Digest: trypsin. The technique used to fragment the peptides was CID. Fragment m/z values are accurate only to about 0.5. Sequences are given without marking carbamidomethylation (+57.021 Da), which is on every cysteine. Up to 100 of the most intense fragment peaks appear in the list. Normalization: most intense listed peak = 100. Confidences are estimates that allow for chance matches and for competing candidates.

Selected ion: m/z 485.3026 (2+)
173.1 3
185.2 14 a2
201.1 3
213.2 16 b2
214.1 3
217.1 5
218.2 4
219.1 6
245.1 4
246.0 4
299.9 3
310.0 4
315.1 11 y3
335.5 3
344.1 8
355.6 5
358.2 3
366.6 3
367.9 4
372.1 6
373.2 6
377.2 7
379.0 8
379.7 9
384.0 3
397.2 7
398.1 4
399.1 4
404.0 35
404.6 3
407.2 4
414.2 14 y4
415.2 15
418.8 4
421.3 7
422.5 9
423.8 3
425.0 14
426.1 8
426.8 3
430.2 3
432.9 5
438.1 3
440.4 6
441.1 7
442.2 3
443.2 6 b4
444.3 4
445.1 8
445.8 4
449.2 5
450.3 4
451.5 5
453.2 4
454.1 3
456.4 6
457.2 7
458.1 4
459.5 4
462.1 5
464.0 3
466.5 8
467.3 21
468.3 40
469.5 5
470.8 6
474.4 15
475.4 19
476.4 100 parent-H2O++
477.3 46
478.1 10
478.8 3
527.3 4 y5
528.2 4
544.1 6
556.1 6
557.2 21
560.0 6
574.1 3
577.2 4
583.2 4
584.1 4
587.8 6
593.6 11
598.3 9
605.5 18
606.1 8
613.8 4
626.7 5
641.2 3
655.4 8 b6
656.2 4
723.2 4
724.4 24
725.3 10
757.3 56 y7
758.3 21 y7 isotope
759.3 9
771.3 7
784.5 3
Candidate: IVTEIVPAK (0.98)
Precursor error: +0.0 ppm | Backbone bonds with an ion: 4 of 8 | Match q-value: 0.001 | Precursor neutral mass: 968.591 Da